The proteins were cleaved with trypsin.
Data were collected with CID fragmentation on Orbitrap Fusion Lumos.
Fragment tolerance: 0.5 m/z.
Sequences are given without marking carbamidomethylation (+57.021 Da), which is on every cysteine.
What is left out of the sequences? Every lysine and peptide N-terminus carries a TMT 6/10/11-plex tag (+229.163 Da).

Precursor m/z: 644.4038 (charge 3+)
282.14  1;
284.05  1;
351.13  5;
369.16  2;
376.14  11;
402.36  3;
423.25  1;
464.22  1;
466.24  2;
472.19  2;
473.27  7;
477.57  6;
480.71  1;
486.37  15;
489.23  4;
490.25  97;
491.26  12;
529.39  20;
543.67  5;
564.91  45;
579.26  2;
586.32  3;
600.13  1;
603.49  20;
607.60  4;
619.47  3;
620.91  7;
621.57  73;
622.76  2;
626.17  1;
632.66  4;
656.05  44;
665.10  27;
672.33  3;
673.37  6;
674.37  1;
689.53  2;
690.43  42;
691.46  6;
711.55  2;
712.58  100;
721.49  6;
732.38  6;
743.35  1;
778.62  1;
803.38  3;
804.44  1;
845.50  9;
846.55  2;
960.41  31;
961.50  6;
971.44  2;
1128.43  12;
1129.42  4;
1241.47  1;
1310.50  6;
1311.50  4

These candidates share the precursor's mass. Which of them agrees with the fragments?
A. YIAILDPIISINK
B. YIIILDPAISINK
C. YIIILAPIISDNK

B; YIIILDPAISINK. Matched b and y ion counts: 10 for A, 16 for B and 7 for C.

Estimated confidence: 99%
Peaks accounted for:
- 376.14: y1
- 402.36: y5++
- 473.27: y2-NH3
- 486.37: y7++
- 490.25: y2
- 491.26: y2 iso1
- 529.39: b7++
- 543.67: y8++
- 564.91: b8++
- 586.32: y3-NH3
- 603.49: y3
- 619.47: b3
- 621.57: b9++
- 656.05: b10-H2O++
- 665.10: b10++
- 672.33: y4-H2O
- 673.37: y4-NH3
- 674.37: y4-NH3 iso1
- 690.43: y4
- 691.46: y4 iso1
- 712.58: b11-H2O++
- 721.49: b11++
- 732.38: b4
- 803.38: y5
- 804.44: y5 iso1
- 845.50: b5
- 846.55: b5 iso1
- 960.41: b6
- 961.50: b6 iso1
- 1128.43: b8
- 1129.42: b8 iso1